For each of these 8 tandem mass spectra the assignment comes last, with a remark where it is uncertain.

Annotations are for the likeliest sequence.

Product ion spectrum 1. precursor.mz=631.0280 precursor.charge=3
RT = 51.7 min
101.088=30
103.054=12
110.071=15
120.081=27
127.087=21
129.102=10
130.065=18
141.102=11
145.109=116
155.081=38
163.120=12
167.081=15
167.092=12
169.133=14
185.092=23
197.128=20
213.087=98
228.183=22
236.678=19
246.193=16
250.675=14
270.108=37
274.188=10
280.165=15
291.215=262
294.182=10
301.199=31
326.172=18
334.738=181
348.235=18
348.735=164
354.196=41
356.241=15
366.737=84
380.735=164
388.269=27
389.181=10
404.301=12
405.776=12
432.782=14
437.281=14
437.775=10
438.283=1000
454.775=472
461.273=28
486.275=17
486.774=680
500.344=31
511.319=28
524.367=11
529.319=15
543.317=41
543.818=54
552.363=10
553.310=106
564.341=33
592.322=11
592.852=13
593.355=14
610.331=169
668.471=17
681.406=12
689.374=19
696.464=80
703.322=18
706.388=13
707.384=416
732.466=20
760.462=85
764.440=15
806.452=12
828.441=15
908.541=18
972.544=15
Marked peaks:
- 291.215: y1
- 438.283: y2
- 553.310: y3
- 610.331: y4
- 707.384: y5
- 354.196: y5(2+)
- 806.452: y6
- 564.341: b2
- 760.462: b4
- 380.735: b4(2+)
- 972.544: b6
- 486.774: b6(2+)
- 543.317: b7(2+)
- 592.852: b8(2+)
- 274.188: y1-17
- 592.322: y4-18
- 500.344: b2-64
- 696.464: b4-64
- 908.541: b6-64
- 732.466: a4
- 127.087: int(PG-28)
- 155.081: int(PG)
- 169.133: int(PV-28)
- 185.092: int(PD-28)
- 197.128: int(PV)
- 213.087: int(PD)
- 270.108: int(PGN(deam))
- 294.182: int(PVP)
- 326.172: int(PDL)
- 120.081: imm(F)
- 145.109: tag ion
- 543.818: b7(2+)+i
- 593.355: b8(2+)+i
First choice: (itraq4)-M(ox)K(itraq4)PVPDLVPGN(deam)FK(itraq4) [98%]
Monoisotopic mass: 1890.0650 Da | Precursor mass error: -1.5 ppm | Matched intensity: 71% | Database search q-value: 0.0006

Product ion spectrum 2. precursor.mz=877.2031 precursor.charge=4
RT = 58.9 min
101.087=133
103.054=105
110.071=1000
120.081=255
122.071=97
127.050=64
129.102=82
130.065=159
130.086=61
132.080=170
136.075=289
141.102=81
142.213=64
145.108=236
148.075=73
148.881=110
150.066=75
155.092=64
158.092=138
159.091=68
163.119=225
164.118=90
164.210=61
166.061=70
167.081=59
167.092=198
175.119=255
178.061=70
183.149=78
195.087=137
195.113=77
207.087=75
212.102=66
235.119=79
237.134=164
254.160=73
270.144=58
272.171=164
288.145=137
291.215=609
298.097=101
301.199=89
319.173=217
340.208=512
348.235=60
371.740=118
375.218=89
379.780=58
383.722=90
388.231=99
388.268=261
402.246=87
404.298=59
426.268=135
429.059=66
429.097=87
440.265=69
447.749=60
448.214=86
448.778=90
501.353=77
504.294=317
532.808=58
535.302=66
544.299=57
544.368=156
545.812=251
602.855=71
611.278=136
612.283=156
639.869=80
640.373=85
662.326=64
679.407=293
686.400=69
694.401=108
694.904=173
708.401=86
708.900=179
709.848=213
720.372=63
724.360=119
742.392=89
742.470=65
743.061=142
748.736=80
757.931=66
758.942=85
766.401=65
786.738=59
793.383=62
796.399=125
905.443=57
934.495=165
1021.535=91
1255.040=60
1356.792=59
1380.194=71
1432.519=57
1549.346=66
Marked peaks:
- 175.119: y1
- 319.173: y3
- 448.214: y4
- 611.278: y5
- 724.360: y6
- 934.495: y8
- 1021.535: y9
- 679.407: b3
- 340.208: b3(2+)
- 383.722: b4(2+)
- 440.265: b5(2+)
- 504.294: b6(2+)
- 639.869: b9(2+)
- 708.401: b10(2+)
- 757.931: b11(2+)
- 742.392: b18(3+)
- 158.092: y1-17
- 545.812: b7-18(2+)
- 602.855: b8-17(2+)
- 110.071: imm(H)
- 120.081: imm(F)
- 136.075: imm(Y)
- 145.108: tag ion
- 612.283: y5+i
- 640.373: b9(2+)+i
- 708.900: b10(2+)+i
First choice: (itraq4)-FK(itraq4)DSIQTLGHVDSSGQVHC(cam)VSPLLYESGR picked at isotope +1 [98%]
Monoisotopic mass: 3503.7711 Da | Matched intensity: 42% | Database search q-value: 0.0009

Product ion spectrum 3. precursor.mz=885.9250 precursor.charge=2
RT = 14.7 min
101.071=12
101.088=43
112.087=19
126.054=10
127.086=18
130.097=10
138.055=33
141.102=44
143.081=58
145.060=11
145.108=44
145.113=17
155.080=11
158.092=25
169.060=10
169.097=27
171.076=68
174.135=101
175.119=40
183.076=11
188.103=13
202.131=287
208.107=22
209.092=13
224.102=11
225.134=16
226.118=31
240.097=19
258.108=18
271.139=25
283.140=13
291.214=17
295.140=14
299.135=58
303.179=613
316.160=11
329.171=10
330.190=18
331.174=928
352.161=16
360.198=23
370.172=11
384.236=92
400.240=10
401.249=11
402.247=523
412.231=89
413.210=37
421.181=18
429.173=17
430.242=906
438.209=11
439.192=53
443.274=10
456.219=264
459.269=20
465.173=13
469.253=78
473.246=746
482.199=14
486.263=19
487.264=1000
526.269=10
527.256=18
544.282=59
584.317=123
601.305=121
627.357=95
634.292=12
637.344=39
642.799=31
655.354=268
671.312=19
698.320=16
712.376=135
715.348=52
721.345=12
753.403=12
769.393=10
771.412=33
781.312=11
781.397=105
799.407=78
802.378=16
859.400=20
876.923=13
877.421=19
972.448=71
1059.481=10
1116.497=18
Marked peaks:
- 175.119: y1
- 303.179: y2
- 360.198: y3
- 473.246: y4
- 544.282: y5
- 601.305: y6
- 715.348: y7
- 802.378: y8
- 859.400: y9
- 972.448: y10
- 1059.481: y11
- 1116.497: y12
- 642.799: y14(2+)
- 671.312: y15(2+)
- 202.131: b1
- 331.174: b2
- 430.242: b3
- 487.264: b4
- 584.317: b5
- 655.354: b6
- 712.376: b7
- 799.407: b8
- 158.092: y1-17
- 456.219: y4-17
- 527.256: y5-17
- 698.320: y7-17
- 634.292: y14-17(2+)
- 412.231: b3-18
- 469.253: b4-18
- 637.344: b6-18
- 781.397: b8-18
- 174.135: a1
- 402.247: a3
- 459.269: a4
- 627.357: a6
- 771.412: a8
- 876.923: precursor-18(2+)
- 877.421: precursor-17(2+)
- 127.086: int(GP-28)
- 141.102: int(PA-28)
- 143.081: int(P(ox)G-28)
- 145.060: int(GS)
- 155.080: int(GP)
- 169.097: int(PA)
- 171.076: int(P(ox)G)
- 226.118: int(GPA)
- 240.097: int(GSP(ox)-18)
- 258.108: int(GSP(ox))
- 283.140: int(GPAG)
- 299.135: int(P(ox)GQ)
- 370.172: int(AP(ox)GQ)
- 429.173: int(P(ox)GSNG)
- 101.071: imm(Q)
- 112.087: imm(R-17)
- 145.108: tag ion
First choice: (itraq4)-GEVGPAGSP(ox)GSNGAP(ox)GQR [75%]; or something unlisted [25%]

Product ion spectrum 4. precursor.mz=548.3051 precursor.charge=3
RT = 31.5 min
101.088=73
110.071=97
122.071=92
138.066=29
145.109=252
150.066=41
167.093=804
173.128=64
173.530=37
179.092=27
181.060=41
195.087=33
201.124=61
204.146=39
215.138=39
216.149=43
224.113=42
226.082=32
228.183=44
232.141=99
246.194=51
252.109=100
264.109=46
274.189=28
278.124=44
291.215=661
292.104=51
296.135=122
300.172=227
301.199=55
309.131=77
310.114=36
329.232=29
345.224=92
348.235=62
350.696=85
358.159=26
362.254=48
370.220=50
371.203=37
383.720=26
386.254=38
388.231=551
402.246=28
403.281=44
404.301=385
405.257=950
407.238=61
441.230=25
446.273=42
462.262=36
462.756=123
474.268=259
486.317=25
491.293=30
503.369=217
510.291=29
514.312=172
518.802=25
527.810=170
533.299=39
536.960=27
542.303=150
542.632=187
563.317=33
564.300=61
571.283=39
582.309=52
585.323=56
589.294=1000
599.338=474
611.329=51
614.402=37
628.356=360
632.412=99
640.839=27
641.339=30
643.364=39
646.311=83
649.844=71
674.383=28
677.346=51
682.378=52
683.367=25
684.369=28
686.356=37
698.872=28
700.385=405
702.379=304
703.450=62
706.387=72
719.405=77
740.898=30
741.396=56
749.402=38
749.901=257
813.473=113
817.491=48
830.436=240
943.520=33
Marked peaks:
- 291.215: y1
- 405.257: y2
- 599.338: y3
- 300.172: y3(2+)
- 700.385: y4
- 350.696: y4(2+)
- 813.473: y5
- 407.238: y5(2+)
- 527.810: y7(2+)
- 585.323: y8(2+)
- 649.844: y9(2+)
- 706.387: y10(2+)
- 232.141: b1
- 345.224: b2
- 474.268: b3
- 589.294: b4
- 702.379: b5
- 830.436: b6
- 943.520: b7
- 274.189: y1-17
- 388.231: y2-17
- 582.309: y3-17
- 682.378: y4-18
- 462.262: y6-18(2+)
- 462.756: y6-17(2+)
- 518.802: y7-18(2+)
- 640.839: y9-18(2+)
- 571.283: b4-18
- 684.369: b5-18
- 204.146: a1
- 446.273: a3
- 674.383: a5
- 542.303: precursor-18(3+)
- 542.632: precursor-17(3+)
- 215.138: int(LT)
- 278.124: int(TH(cam)-18)
- 296.135: int(TH(cam))
- 309.131: int(H(cam)N)
- 358.159: int(LED)
- 110.071: imm(H)
- 145.109: tag ion
- 641.339: y9-18(2+)+i
First choice: (itraq4)-SLEDLQLTH(cam)NK(itraq4) [90%]
Monoisotopic mass: 1641.8930 Da | Precursor mass error: +0.3 ppm | Matched intensity: 62% | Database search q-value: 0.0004

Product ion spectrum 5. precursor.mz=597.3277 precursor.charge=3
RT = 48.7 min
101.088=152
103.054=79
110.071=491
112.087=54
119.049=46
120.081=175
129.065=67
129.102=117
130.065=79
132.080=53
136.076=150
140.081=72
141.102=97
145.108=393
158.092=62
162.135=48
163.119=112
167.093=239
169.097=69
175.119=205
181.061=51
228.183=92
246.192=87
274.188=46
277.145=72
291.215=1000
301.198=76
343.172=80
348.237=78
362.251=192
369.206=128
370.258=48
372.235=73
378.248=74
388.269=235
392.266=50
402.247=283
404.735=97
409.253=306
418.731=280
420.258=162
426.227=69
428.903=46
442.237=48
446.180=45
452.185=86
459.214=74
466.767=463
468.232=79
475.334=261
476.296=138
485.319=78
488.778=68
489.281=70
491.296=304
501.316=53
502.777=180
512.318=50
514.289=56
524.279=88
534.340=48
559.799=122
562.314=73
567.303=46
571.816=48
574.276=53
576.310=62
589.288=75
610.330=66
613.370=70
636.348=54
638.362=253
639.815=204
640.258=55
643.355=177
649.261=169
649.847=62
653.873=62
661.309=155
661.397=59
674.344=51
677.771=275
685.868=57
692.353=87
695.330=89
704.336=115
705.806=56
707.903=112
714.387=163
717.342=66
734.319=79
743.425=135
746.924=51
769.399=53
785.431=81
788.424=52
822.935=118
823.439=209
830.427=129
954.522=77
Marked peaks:
- 291.215: y1
- 420.258: y2
- 491.296: y3
- 638.362: y4
- 785.431: y5
- 613.370: y8(2+)
- 418.731: b5(2+)
- 502.777: b7(2+)
- 576.310: b8(2+)
- 649.847: b9(2+)
- 274.188: y1-17
- 402.247: y2-18
- 459.214: b3-18
- 567.303: b8-18(2+)
- 277.145: a1
- 120.081: imm(F)
- 145.108: tag ion
First choice: (itraq4)-C(cam)ATSK(itraq4)PAFFAEK(itraq4) picked at isotope +1 [99%]
Monoisotopic mass: 1787.9606 Da | Matched intensity: 28% | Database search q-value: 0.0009

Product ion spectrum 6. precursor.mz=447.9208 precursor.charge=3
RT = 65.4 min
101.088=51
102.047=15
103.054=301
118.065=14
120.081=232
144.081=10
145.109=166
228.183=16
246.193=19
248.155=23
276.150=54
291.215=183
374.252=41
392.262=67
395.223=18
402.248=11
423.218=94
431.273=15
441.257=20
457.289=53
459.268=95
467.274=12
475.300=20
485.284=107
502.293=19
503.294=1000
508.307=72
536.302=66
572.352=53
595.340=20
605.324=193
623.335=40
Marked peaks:
- 291.215: y1
- 392.262: y2
- 475.300: y3
- 572.352: y4
- 276.150: b1
- 423.218: b2
- 536.302: b3
- 623.335: b4
- 374.252: y2-18
- 457.289: y3-18
- 605.324: b4-18
- 248.155: a1
- 395.223: a2
- 508.307: a3
- 595.340: a4
- 120.081: imm(F)
- 145.109: tag ion
First choice: (itraq4)-MFLSFPT(-h2o)TK(itraq4) [70%]; or (itraq4)-MFLSFPTT(-h2o)K(itraq4) [20%]

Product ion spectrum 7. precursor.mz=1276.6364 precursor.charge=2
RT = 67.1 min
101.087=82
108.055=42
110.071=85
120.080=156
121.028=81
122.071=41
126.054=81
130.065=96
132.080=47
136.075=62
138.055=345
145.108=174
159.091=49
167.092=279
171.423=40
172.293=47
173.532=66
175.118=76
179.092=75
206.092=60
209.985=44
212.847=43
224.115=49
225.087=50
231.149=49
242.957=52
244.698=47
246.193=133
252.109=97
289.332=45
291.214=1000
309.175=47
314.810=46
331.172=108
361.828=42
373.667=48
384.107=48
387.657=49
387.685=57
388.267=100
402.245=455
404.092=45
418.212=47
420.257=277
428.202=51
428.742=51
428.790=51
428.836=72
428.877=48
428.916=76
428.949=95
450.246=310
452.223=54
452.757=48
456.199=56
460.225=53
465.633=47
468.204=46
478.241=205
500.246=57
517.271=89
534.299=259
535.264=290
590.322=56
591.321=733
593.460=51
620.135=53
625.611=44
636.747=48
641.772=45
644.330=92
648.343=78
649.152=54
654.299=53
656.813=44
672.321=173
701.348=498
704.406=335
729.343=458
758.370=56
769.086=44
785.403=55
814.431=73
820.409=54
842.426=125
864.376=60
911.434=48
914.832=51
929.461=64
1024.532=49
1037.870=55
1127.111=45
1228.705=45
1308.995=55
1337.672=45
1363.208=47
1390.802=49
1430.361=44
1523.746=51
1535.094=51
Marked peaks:
- 291.214: y1
- 420.257: y2
- 534.299: y3
- 591.321: y4
- 704.406: y5
- 331.172: b2
- 478.241: b3
- 535.264: b4
- 729.343: b5
- 842.426: b6
- 929.461: b7
- 758.370: b13(2+)
- 402.245: y2-18
- 517.271: y3-17
- 450.246: a3
- 701.348: a5
- 814.431: a6
- 224.115: int(GH(cam)-28)
- 252.109: int(GH(cam))
- 452.223: int(GH(cam)LS)
- 456.199: int(GFGH(cam))
- 110.071: imm(H)
- 120.080: imm(F)
- 159.091: imm(W)
- 145.108: tag ion
First choice: (itraq4)-EGFGH(cam)LSPTGTTEFWLGNEK(itraq4) [70%]; or something unlisted [30%]

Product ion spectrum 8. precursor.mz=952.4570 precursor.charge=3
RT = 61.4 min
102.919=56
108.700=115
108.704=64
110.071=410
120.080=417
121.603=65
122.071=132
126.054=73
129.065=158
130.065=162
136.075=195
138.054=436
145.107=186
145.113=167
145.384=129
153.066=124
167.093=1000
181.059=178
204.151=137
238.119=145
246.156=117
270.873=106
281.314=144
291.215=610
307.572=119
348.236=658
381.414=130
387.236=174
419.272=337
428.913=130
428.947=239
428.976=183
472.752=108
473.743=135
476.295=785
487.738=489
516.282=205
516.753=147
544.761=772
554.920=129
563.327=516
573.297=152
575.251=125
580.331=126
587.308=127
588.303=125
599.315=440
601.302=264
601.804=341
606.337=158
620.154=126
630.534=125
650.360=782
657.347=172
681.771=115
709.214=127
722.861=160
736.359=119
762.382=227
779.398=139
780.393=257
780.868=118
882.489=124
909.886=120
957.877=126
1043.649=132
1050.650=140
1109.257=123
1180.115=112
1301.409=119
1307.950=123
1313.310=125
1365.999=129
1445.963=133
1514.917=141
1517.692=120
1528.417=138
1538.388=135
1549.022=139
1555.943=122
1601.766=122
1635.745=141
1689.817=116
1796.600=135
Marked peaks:
- 291.215: y1
- 348.236: y2
- 419.272: y3
- 476.295: y4
- 563.327: y5
- 650.360: y6
- 779.398: y7
- 387.236: b2
- 516.282: b3
- 780.393: b5
- 487.738: b6(2+)
- 544.761: b7(2+)
- 601.302: b8(2+)
- 599.315: b4-18
- 762.382: b5-18
- 246.156: a1
- 129.065: int(GA)
- 110.071: imm(H)
- 120.080: imm(F)
- 136.075: imm(Y)
- 601.804: b8(2+)+i
First choice: (itraq4)-EIETYH(cam)NLLEGGQEDFESSGAGK(itraq4) [75%]; or something unlisted [25%]

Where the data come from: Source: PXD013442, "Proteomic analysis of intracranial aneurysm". The sample under study is from Homo sapiens. Pooled tissue disrupted in liquid nitrogen, lysed in 0.5% SDS/100 mM TEAB, BCA assay; serum pooled and depleted with MARS-14 column; iTRAQ labelling; LC-MS/MS on LTQ Orbitrap. Experimental condition: material: brain vessel tissue; groups in itraq mix: control and three intracranial aneurysm subgroups (pooled). The digestion used trypsin. Precursors were fragmented using HCD; instrument: LTQ Orbitrap.